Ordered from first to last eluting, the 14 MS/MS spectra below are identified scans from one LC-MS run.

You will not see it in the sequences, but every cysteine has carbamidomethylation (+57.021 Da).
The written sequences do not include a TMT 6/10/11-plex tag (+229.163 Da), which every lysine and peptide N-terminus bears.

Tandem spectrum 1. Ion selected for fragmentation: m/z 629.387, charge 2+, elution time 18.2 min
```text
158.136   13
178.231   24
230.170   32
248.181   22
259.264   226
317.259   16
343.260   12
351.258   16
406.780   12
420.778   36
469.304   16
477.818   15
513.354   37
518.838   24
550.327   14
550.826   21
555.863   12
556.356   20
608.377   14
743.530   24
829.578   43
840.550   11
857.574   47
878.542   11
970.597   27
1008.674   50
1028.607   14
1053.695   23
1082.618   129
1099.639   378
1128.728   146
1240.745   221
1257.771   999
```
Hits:
1) KRNPVGE (prob. 90%)
Matched intensity: 46%; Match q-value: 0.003; Species: Bacillus subtilis
Annotation: {"1257.771": "prec", "857.574": "b3", "829.578": "a3", "230.170": "cleaved tag", "518.838": "b5-NH3²⁺", "743.530": "b2", "1053.695": "b5", "469.304": "b4-NH3²⁺", "477.818": "b4²⁺", "555.863": "b6²⁺", "840.550": "b3-NH3"}

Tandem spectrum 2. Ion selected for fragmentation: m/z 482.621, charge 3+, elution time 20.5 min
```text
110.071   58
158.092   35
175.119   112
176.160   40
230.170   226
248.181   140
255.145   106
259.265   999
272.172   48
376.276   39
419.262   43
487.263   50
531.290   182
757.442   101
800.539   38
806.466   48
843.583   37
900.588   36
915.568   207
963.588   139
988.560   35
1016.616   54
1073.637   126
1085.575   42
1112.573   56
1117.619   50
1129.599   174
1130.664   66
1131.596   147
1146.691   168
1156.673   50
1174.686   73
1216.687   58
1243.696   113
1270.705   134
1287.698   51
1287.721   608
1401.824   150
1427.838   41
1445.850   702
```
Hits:
1) VNKDTGTPR (prob. 99%)
Matched intensity: 39%; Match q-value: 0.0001; Species: Bacillus subtilis
Annotation: {"1445.850": "prec", "230.170": "cleaved tag", "915.568": "b4", "531.290": "y5", "1146.691": "a7", "1073.637": "b6", "175.119": "y1", "255.145": "y2-NH3", "1174.686": "b7", "1016.616": "b5", "1156.673": "b7-H2O", "1117.619": "y8", "272.172": "y2", "800.539": "b3", "158.092": "y1-NH3"}

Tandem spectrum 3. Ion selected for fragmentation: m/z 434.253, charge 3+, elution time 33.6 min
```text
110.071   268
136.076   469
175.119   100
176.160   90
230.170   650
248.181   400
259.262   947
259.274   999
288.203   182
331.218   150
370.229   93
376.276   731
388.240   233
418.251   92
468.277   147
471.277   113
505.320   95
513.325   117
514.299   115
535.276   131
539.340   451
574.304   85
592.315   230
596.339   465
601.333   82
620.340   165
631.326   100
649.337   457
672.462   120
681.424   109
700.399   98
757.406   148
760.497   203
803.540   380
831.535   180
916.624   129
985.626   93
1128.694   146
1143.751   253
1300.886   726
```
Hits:
1) TSSSGLYK (prob. 90%)
Matched intensity: 32%; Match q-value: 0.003; Species: Bacillus subtilis
Annotation: {"376.276": "y1", "230.170": "cleaved tag", "136.076": "immonium Y", "649.337": "b5", "539.340": "y2", "592.315": "b4", "331.218": "b1", "631.326": "b5-H2O", "418.251": "b2", "574.304": "b4-H2O"}

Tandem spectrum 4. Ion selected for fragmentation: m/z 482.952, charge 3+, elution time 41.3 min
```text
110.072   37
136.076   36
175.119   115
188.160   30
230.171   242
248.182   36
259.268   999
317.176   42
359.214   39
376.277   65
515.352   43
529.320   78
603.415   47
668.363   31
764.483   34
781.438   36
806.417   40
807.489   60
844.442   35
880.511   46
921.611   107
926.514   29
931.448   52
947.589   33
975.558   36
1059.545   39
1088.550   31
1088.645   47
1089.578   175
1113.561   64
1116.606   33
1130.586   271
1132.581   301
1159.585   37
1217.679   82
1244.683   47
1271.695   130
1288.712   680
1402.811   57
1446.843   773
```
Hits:
1) ELGWEAKR (prob. 90%)
Matched intensity: 28%; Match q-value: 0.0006; Species: Bacillus subtilis
Annotation: {"1446.843": "prec", "230.171": "cleaved tag", "175.119": "y1", "529.320": "b3", "1088.645": "y7", "603.415": "y3", "515.352": "y2-NH3", "359.214": "b1", "975.558": "y6", "844.442": "b5"}

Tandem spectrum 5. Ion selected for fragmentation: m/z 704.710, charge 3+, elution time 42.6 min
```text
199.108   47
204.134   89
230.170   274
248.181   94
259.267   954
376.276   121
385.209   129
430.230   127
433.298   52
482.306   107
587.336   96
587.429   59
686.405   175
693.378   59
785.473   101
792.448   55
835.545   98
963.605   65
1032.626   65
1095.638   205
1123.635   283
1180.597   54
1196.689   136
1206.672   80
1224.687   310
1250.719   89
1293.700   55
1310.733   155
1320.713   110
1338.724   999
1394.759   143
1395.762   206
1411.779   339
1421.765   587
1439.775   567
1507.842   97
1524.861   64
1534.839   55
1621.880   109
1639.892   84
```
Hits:
1) GSGVGVVVGTGM[Oxidation]NTAM[Oxidation]GK (prob. 90%)
Matched intensity: 11%; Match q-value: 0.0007; Species: Bacillus subtilis
Annotation: {"230.170": "cleaved tag", "686.405": "b6", "376.276": "y1", "785.473": "b7", "587.336": "b5", "433.298": "y2"}

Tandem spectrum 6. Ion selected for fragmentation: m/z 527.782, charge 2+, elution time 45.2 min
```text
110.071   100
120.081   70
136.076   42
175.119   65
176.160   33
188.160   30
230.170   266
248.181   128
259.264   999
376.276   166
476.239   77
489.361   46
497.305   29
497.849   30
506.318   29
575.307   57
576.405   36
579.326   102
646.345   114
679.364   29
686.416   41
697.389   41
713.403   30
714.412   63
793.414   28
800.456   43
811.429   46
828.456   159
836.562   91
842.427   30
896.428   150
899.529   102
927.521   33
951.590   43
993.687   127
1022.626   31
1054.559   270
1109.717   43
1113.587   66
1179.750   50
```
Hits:
1) MDVAFSR (prob. 90%)
Matched intensity: 27%; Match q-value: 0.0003; Species: Bacillus subtilis
Annotation: {"1054.559": "prec", "230.170": "cleaved tag", "646.345": "b4", "579.326": "y5", "476.239": "b2", "120.081": "immonium F", "175.119": "y1", "575.307": "b3", "793.414": "b5"}

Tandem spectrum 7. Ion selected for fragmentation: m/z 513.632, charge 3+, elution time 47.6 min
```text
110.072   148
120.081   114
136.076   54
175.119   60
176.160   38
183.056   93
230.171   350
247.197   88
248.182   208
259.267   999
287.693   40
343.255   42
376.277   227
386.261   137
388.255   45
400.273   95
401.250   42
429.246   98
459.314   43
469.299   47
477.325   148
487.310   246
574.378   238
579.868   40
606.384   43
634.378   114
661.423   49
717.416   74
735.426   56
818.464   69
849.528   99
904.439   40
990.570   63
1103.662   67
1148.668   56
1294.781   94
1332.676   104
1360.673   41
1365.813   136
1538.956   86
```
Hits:
1) GVTFTTEPTK (prob. 99%)
Matched intensity: 40%; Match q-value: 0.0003; Species: Bacillus subtilis
Annotation: {"230.171": "cleaved tag", "487.310": "b3", "574.378": "y3", "376.277": "y1", "477.325": "y2", "386.261": "b2", "634.378": "b4", "120.081": "immonium F", "717.416": "b5-H2O", "818.464": "b6-H2O", "735.426": "b5", "469.299": "b3-H2O", "606.384": "a4", "459.314": "a3", "287.693": "y3²⁺"}

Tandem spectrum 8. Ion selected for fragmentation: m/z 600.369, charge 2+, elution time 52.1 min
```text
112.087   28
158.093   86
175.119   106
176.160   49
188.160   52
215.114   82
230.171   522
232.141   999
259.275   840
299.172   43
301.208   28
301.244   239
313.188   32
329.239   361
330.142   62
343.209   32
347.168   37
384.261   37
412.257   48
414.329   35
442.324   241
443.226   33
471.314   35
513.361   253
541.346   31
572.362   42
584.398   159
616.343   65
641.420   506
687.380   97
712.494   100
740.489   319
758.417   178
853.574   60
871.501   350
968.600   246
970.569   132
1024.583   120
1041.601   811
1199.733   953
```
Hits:
1) VLAAGVIDGR (prob. 99%)
Matched intensity: 73%; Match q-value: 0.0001; Species: Bacillus subtilis
Annotation: {"232.141": "y2", "1199.733": "prec", "230.171": "cleaved tag", "641.420": "b5", "329.239": "b1", "871.501": "y9", "740.489": "b6", "513.361": "b3", "968.600": "b8", "442.324": "b2", "301.244": "a1", "758.417": "y8", "584.398": "b4", "175.119": "y1", "712.494": "a6", "687.380": "y7", "158.093": "y1-NH3", "215.114": "y2-NH3", "616.343": "y6", "330.142": "y3-NH3", "853.574": "b7", "299.172": "int AAGV", "347.168": "y3", "414.329": "a2", "443.226": "y4-NH3", "313.188": "int LAAG", "112.087": "immonium R-NH3"}

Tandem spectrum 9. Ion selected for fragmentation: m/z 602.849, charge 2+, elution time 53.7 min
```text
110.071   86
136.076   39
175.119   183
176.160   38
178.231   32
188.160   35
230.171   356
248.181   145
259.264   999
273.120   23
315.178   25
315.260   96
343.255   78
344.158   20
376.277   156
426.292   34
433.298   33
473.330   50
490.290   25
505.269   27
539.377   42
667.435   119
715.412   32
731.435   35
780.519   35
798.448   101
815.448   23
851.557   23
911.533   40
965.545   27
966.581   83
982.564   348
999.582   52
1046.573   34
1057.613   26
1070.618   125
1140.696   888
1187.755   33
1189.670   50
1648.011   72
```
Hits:
1) LM[Oxidation]LQIADR (prob. 90%)
Matched intensity: 28%; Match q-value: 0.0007; Species: Bacillus subtilis
Annotation: {"230.171": "cleaved tag", "175.119": "y1", "667.435": "b4-CH4SO", "798.448": "y7-CH4SO", "315.260": "a1", "966.581": "b7-CH4SO", "343.255": "b1", "539.377": "b3-CH4SO", "780.519": "b5-CH4SO", "731.435": "b4", "426.292": "b2-CH4SO", "715.412": "y6", "490.290": "b2", "273.120": "y2-NH3", "851.557": "b6-CH4SO", "344.158": "y3-NH3"}

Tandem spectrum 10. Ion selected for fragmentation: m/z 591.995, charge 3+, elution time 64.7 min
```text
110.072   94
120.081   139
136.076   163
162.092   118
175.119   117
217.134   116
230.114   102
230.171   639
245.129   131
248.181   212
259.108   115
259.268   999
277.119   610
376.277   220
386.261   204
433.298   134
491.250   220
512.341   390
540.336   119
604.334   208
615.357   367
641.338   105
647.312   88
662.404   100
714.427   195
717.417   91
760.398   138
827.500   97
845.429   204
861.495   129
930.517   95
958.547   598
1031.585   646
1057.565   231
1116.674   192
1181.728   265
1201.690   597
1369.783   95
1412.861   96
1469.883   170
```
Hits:
1) M[Oxidation]NLIPTVIEQTNR (prob. 90%)
Matched intensity: 19%; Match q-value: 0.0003; Species: Bacillus subtilis
Annotation: {"230.171": "cleaved tag", "1057.565": "y9", "491.250": "b2", "604.334": "b3", "760.398": "y6", "540.336": "b3-CH4SO", "175.119": "y1", "717.417": "b4", "647.312": "y5"}

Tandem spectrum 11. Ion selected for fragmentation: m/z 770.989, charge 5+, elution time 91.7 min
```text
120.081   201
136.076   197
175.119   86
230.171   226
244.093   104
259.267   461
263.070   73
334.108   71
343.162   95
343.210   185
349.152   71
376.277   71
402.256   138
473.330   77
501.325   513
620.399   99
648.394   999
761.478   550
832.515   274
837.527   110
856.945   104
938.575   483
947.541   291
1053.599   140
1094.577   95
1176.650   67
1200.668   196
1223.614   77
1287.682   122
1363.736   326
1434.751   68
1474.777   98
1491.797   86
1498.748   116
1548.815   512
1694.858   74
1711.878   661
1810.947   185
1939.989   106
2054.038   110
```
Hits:
1) ATVFIADM[Oxidation]EQFAEVNEVYGQYFDTHKPAR (prob. 99%)
Matched intensity: 92%; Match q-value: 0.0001; Species: Bacillus subtilis
Annotation: {"648.394": "b4", "1711.878": "y12", "761.478": "b5", "501.325": "b3", "1548.815": "y11", "938.575": "y6", "1363.736": "y9", "947.541": "b7", "832.515": "b6", "230.171": "cleaved tag", "120.081": "immonium F", "136.076": "immonium Y", "1200.668": "y8", "343.210": "y3", "1810.947": "y13", "1053.599": "y7", "402.256": "b2", "1287.682": "b10-CH4SO", "1498.748": "b11", "837.527": "y5", "2054.038": "y15", "1939.989": "y14", "244.093": "int NE", "620.399": "a4", "1474.777": "y10-NH3", "1094.577": "b8", "343.162": "int EVN", "1491.797": "y10", "175.119": "y1", "1223.614": "b9", "473.330": "a3", "1694.858": "y12-NH3", "263.070": "int DM[Oxidation]", "349.152": "int YGQ", "334.108": "int ADM[Oxidation]", "1434.751": "b11-CH4SO"}

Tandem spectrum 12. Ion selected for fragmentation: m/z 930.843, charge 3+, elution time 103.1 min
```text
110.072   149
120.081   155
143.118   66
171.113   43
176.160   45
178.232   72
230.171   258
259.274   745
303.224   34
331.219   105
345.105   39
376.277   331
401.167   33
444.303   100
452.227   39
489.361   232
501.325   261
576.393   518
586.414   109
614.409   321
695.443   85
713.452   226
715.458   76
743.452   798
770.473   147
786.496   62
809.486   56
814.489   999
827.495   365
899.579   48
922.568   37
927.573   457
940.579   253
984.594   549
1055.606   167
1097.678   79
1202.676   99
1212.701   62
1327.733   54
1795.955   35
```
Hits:
1) TLGIEAIGIDDNFFDLGGHSLK (prob. 99%)
Matched intensity: 89%; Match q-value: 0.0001; Species: Bacillus subtilis
Annotation: {"814.489": "b6", "743.452": "b5", "984.594": "b8", "576.393": "y3", "927.573": "b7", "827.495": "y6", "376.277": "y1", "614.409": "b4", "501.325": "b3", "230.171": "cleaved tag", "940.579": "y7", "489.361": "y2", "713.452": "y4", "1055.606": "y8", "120.081": "immonium F", "110.072": "immonium H", "770.473": "y5", "586.414": "a4", "331.219": "b1", "444.303": "b2", "1202.676": "y9", "695.443": "y4-H2O", "1097.678": "b9", "715.458": "a5", "143.118": "int LG-CO", "1212.701": "b10", "786.496": "a6", "809.486": "y6-H2O", "1327.733": "b11", "899.579": "a7", "171.113": "int LG", "345.105": "int DDN", "922.568": "y7-H2O", "303.224": "a1", "401.167": "int GIDD"}

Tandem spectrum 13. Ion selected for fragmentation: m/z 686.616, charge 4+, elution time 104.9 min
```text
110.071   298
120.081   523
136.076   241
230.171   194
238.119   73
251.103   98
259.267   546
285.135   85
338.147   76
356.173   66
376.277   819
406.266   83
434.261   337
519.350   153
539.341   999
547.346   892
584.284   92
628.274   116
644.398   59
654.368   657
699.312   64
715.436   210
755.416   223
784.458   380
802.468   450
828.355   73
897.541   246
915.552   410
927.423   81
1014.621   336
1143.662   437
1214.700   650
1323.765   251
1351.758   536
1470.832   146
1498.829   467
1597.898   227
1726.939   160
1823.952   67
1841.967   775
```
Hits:
1) GFIPASLVEAHFVEDFTDYK (prob. 99%)
Matched intensity: 91%; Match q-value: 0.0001; Species: Bacillus subtilis
Annotation: {"539.341": "y2", "547.346": "b3", "376.277": "y1", "1841.967": "b15", "654.368": "y3", "1214.700": "b10", "1351.758": "b11", "120.081": "immonium F", "1498.829": "b12", "802.468": "b6", "1143.662": "b9", "915.552": "b7", "784.458": "b6-H2O", "434.261": "b2", "1014.621": "b8", "110.071": "immonium H", "1323.765": "a11", "897.541": "b7-H2O", "136.076": "immonium Y", "1597.898": "b13", "755.416": "y4", "715.436": "b5", "230.171": "cleaved tag", "1726.939": "b14", "519.350": "a3", "1470.832": "a12", "285.135": "int HF", "406.266": "a2", "338.147": "int EAH", "1823.952": "b15-H2O", "356.173": "int AHF", "644.398": "b4"}

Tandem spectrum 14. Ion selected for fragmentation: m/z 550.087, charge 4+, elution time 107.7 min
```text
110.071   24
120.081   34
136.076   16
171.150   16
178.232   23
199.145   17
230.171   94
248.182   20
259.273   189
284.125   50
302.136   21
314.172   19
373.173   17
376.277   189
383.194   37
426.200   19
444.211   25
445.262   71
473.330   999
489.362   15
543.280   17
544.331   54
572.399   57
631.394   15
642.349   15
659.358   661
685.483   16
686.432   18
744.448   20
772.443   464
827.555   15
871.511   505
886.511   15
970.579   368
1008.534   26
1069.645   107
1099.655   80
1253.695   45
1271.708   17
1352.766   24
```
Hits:
1) SGAVDIVVVDSVAALVPK (prob. 99%)
Matched intensity: 87%; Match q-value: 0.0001; Species: Bacillus subtilis
Annotation: {"473.330": "y2", "659.358": "b5", "871.511": "b7", "772.443": "b6", "970.579": "b8", "376.277": "y1", "1069.645": "b9", "230.171": "cleaved tag", "445.262": "b3", "572.399": "y3", "544.331": "b4", "284.125": "int VDS-H2O", "1253.695": "b11-H2O", "1352.766": "b12-H2O", "302.136": "int VDS", "744.448": "a6", "314.172": "int VVD", "1271.708": "b11", "373.173": "int DSVA", "199.145": "int VV", "685.483": "y4", "171.150": "int VV-CO", "827.555": "y6"}

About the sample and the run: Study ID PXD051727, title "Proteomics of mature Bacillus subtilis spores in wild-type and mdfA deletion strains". The biological material was derived from Bacillus subtilis PY79. The study asks how metabolic differentiation during sporulation, which depends on the mdfA (yjbA) gene, affects the proteome of mature Bacillus subtilis spores. Wild-type and mdfA deletion spores were labelled with two TMT10plex tags (129C and 130N), combined, and split into eight high-pH reversed-phase fractions. Sample conditions: strain: PY79; material: mature spores; extract: high pH reversed-phase peptide fraction; fraction: 5. Proteolysis was carried out with trypsin. For these measurements the instrument was Orbitrap Fusion.